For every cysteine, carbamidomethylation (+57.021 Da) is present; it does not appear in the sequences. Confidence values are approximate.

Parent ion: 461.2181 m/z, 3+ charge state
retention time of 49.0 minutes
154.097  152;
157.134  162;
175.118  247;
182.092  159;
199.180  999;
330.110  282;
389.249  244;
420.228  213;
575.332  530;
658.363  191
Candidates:
#1 FGDADAETWLTR (0.90)
PTMs: none | Chemical formula: C61H88N16O21 | Explained intensity: 38% | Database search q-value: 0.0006 | Protein match: Formimidoylglutamate deiminase (MTE01_27340, A0A4Y3QPB3) | Position in protein: 172-183
Ion assignments:
- 175.118: y1
- 389.249: y3
- 575.332: y4
- 658.363: y5-H2O

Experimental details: The material is from Microbacterium sp. Conditions of this sample: strain: Viu2A. Digestion: trypsin. Data were collected on Q Exactive HF.